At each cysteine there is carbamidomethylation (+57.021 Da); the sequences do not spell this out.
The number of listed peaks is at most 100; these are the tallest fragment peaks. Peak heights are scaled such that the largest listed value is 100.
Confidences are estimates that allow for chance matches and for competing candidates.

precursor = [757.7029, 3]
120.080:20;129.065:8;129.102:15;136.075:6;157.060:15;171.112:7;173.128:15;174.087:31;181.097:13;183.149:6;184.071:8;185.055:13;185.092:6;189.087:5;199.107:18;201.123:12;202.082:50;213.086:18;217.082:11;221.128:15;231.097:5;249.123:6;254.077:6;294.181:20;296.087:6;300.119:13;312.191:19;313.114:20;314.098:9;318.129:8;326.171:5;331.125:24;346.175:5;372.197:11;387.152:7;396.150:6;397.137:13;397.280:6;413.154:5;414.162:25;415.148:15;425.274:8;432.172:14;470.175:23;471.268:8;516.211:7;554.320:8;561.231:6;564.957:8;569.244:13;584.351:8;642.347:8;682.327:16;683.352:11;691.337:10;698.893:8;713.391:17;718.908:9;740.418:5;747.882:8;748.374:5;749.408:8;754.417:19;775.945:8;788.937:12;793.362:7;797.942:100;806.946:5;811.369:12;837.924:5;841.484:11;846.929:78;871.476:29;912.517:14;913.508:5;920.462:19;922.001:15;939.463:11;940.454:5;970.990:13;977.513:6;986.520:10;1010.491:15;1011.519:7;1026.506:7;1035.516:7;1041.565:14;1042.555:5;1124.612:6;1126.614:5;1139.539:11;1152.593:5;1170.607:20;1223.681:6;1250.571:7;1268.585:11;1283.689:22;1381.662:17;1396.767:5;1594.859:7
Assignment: NSETFPTILEEAKELVGRAS[Phospho] (confidence 99%)
Mods: phosphorylation on S20 | Chemical formula: C95H156N25O37P | Error: +1.6 ppm | Intensity explained: 80% | Bond coverage: 15 of 19 | Measured neutral mass: 2270.087 Da
Labelled peaks:
- imm F, 120.080
- PT-CO internal, 171.112
- a2, 174.087
- PT-H2O internal, 181.097
- b2-H2O, 184.071
- b2-NH3, 185.055
- SE-CO internal, 189.087
- PT internal, 199.107
- b2, 202.082
- ET-H2O internal, 213.086
- SE internal, 217.082
- TF-CO internal, 221.128
- ET internal, 231.097
- TF internal, 249.123
- PTI-H2O internal, 294.181
- SET-H2O internal, 300.119
- PTI internal, 312.191
- b3-H2O, 313.114
- b3-NH3, 314.098
- SET internal, 318.129
- b3, 331.125
- TFP internal, 346.175
- y4-H3PO4, 372.197
- y3, 413.154
- b4-H2O, 414.162
- b4-NH3, 415.148
- PTIL internal, 425.274
- b4, 432.172
- y4, 470.175
- y5-H3PO4, 471.268
- PTILE internal, 554.320
- b5-H2O, 561.231
- y5, 569.244
- y6-H3PO4, 584.351
- y12-H3PO4^2+, 642.347
- y6, 682.327
- PTILEE internal, 683.352
- y12^2+, 691.337
- y13-H3PO4^2+, 698.893
- y7-H3PO4, 713.391
- y13^2+, 747.882
- y13^2+ isotope, 748.374
- y14-H3PO4^2+, 749.408
- y7-H2O, 793.362
- y15-H3PO4^2+, 797.942
- y7, 811.369
- y15-H2O^2+, 837.924
- y8-H3PO4, 841.484
- y15^2+, 846.929
- y16-H3PO4^2+, 871.476
- y9-H3PO4, 912.517
- y9-H3PO4 isotope, 913.508
- y16^2+, 920.462
- y17-H3PO4^2+, 922.001
- y8, 939.463
- y8 isotope, 940.454
- y17^2+, 970.990
- y9, 1010.491
- y18-H2O^2+, 1026.506
- y18^2+, 1035.516
- y10-H3PO4, 1041.565
- y10-H3PO4 isotope, 1042.555
- y10, 1139.539
- y11-H3PO4, 1170.607
- y11-H2O, 1250.571
- y11, 1268.585
- y12-H3PO4, 1283.689
- y12, 1381.662
- y13-H3PO4, 1396.767

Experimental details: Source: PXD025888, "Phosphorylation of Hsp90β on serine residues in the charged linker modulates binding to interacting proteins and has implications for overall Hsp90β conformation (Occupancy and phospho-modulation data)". The sample comes from Homo sapiens. The mass spectrometer was Orbitrap Fusion.